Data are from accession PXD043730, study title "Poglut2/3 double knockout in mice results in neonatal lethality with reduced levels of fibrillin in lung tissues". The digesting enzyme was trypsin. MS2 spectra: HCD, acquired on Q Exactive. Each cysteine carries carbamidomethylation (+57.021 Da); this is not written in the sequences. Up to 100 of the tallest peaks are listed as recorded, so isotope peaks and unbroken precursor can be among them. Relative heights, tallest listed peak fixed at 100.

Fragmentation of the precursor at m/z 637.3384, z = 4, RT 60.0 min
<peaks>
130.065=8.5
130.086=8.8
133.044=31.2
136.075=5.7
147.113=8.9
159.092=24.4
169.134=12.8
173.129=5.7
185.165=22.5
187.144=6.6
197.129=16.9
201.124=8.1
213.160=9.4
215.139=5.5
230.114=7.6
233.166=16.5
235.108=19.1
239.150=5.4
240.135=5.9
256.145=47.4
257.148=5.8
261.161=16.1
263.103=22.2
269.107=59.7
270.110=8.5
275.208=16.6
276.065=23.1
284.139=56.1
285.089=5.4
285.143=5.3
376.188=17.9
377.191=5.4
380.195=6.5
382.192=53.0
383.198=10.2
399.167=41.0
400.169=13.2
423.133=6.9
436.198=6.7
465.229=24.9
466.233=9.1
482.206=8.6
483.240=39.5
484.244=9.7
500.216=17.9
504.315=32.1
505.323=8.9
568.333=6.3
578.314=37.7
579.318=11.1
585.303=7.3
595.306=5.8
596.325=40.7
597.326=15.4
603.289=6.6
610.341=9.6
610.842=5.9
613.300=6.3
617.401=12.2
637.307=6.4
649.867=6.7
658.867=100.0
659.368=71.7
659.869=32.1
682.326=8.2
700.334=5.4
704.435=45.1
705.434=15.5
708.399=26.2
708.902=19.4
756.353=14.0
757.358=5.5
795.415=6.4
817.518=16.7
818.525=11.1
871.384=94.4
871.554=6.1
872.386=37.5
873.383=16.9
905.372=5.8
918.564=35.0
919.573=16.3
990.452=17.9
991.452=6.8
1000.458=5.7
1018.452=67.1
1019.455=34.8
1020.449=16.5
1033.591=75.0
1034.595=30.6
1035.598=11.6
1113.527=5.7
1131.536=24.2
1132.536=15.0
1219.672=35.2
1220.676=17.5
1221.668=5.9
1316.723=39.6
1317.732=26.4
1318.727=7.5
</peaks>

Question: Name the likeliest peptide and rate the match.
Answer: MHITLCDFIVPWDTLSITQKK
Confidence in the match: 99%

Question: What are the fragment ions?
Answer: 130.09: y1-NH3, 133.04: imm(C(cam)), 147.11: y1, 159.09: imm(W), 169.13: int VP-CO, 173.13: int LS-CO, 185.17: int IV-CO, 187.14: int IT-CO, 197.13: int VP, 201.12: int LS, 213.16: int IV, 215.14: int IT, 230.11: int TQ, 233.17: int FI-CO, 235.11: int DF-CO, 256.15: int PW-CO, 257.15: int PW-CO+i, 261.16: int FI, 263.10: int DF, 269.11: b2, 270.11: b2+i, 275.21: y2, 276.07: int CD, 284.14: int PW, 285.14: int PW+i, 376.19: int DFI, 377.19: int DFI+i, 382.19: b3, 383.20: b3+i, 399.17: int PWD, 400.17: int PWD+i, 423.13: int CDF, 436.20: b7^2, 465.23: b4-H2O, 466.23: b4-H2O+i, 483.24: b4, 484.24: b4+i, 500.22: int PWDT, 504.32: y4, 505.32: y4+i, 568.33: a5, 578.31: b5-H2O, 579.32: b5-H2O+i, 596.33: b5, 597.33: b5+i, 610.34: y10^2, 610.84: y10^2+i, 613.30: int PWDTL, 617.40: y5, 649.87: y11-H2O^2, 658.87: y11^2, 659.37: y11^2+i, 659.87: y11^2+2i, 700.33: int PWDTLS, 704.44: y6, 705.43: y6+i, 708.40: y12^2, 708.90: y12^2+i, 756.35: b6, 757.36: b6+i, 817.52: y7, 818.53: y7+i, 871.38: b7, 872.39: b7+i, 873.38: b7+2i, 918.56: y8, 919.57: y8+i, 990.45: a8, 991.45: a8+i, 1018.45: b8, 1019.46: b8+i, 1020.45: b8+2i, 1033.59: y9, 1034.60: y9+i, 1035.60: y9+2i, 1113.53: b9-H2O, 1131.54: b9, 1132.54: b9+i, 1219.67: y10, 1220.68: y10+i, 1221.67: y10+2i, 1316.72: y11, 1317.73: y11+i, 1318.73: y11+2i

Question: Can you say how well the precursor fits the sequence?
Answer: The m/z calculates to 637.3341, so the error is +6.7 ppm.

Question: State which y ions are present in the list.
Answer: y1, y2, y4, y5, y6, y7, y8, y9, y10, y11 and y12.

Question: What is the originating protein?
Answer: Metalloproteinase inhibitor 2 (Timp2, P25785), residues 122 to 142.

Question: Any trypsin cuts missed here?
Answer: 1 left uncut: after K20.